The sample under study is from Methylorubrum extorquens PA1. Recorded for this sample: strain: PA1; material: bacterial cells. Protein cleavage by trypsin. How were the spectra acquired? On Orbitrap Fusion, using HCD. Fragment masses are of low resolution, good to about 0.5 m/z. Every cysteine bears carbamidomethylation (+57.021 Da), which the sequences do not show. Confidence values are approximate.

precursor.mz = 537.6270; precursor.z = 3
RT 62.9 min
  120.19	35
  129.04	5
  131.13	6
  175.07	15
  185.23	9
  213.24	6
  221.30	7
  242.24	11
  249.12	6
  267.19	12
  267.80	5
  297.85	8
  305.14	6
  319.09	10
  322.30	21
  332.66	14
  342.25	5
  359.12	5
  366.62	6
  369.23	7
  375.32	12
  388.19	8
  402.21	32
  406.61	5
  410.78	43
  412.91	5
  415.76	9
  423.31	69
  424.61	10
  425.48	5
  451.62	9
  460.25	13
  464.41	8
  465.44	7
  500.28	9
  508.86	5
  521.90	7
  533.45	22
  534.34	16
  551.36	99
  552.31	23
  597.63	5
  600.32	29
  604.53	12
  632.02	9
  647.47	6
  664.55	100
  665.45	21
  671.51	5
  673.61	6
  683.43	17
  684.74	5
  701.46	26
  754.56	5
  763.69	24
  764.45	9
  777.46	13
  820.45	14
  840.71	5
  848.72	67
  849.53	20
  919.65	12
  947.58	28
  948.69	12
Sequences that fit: {"ASLRGDTFVLQTFR": "high"}
Error: +0.9 ppm | Bonds covered: 8 of 13
Ions assigned:
  120.19	35 "imm F"
  129.04	5 "n/a"
  131.13	6 "a2"
  175.07	15 "y1"
  185.23	9 "n/a"
  213.24	6 "n/a"
  221.30	7 "n/a"
  242.24	11 "n/a"
  249.12	6 "n/a"
  267.19	12 "n/a"
  267.80	5 "n/a"
  297.85	8 "n/a"
  305.14	6 "n/a"
  319.09	10 "n/a"
  322.30	21 "y2"
  332.66	14 "n/a"
  342.25	5 "b7-H2O++"
  359.12	5 "n/a"
  366.62	6 "n/a"
  369.23	7 "n/a"
  375.32	12 "n/a"
  388.19	8 "n/a"
  402.21	32 "n/a"
  406.61	5 "n/a"
  410.78	43 "n/a"
  412.91	5 "n/a"
  415.76	9 "b8-H2O++"
  423.31	69 "y3"
  424.61	10 "b8++"
  425.48	5 "n/a"
  451.62	9 "n/a"
  460.25	13 "n/a"
  464.41	8 "n/a"
  465.44	7 "n/a"
  500.28	9 "n/a"
  508.86	5 "n/a"
  521.90	7 "b10-H2O++"
  533.45	22 "y4-H2O"
  534.34	16 "n/a"
  551.36	99 "y4"
  552.31	23 "y4 iso1"
  597.63	5 "n/a"
  600.32	29 "b6"
  604.53	12 "n/a"
  632.02	9 "n/a"
  647.47	6 "y5-NH3"
  664.55	100 "y5"
  665.45	21 "y5 iso1"
  671.51	5 "n/a"
  673.61	6 "n/a"
  683.43	17 "b7-H2O"
  684.74	5 "n/a"
  701.46	26 "b7"
  754.56	5 "n/a"
  763.69	24 "y6"
  764.45	9 "n/a"
  777.46	13 "n/a"
  820.45	14 "n/a"
  840.71	5 "n/a"
  848.72	67 "b8"
  849.53	20 "b8 iso1"
  919.65	12 "n/a"
  947.58	28 "b9"
  948.69	12 "b9 iso1"